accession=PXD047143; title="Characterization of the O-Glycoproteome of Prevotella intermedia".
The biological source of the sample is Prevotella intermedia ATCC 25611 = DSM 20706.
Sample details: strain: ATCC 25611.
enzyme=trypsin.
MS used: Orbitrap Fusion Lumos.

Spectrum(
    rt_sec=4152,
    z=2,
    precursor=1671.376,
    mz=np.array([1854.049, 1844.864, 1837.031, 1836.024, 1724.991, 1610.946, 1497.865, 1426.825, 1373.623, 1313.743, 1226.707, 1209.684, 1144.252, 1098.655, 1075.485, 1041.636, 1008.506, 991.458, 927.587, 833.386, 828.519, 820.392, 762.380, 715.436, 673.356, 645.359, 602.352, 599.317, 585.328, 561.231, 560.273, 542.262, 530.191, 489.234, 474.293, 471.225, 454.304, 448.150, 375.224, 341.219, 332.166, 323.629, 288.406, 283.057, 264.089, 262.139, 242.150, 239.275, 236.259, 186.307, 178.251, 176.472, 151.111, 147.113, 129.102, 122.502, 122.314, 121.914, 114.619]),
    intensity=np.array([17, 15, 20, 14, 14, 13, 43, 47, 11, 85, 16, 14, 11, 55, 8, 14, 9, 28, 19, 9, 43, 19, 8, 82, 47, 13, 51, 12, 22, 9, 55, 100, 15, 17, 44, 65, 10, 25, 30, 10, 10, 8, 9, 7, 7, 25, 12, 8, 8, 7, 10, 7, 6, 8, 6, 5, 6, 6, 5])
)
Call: [Gln->pyro-Glu]-QYITAIM[Oxidation]NGEVNGVQNLALSQGNVILQVLDK
Reliability: confident
Competing matches: -
Calculated mass: 3340.7337 Da
Backbone bonds with an ion: 21 of 30
Peak assignments: 542.262: b5-H2O, 1313.743: y12, 715.436: y6, 471.225: b4-H2O, 560.273: b5, 1098.655: y10, 602.352: y5, 673.356: b6, 1426.825: y13, 474.293: y4, 1497.865: y14, 828.519: y7, 375.224: y3, 991.458: b9, 448.150: int. M[Oxidation]NGE, 262.139: y2, 585.328: y5-NH3, 1837.031: y17-NH3 13C, 820.392: b7, 927.587: y8, 489.234: b4, 1226.707: y11, 1836.024: y17-NH3, 1209.684: y11-NH3, 1041.636: y9, 1724.991: y16, 1610.946: y15, 645.359: a6, 242.150: int. LQ, 341.219: int. LQV, 332.166: int. AIM[Oxidation], 454.304: int. VILQ, 147.113: y1, 129.102: y1-H2O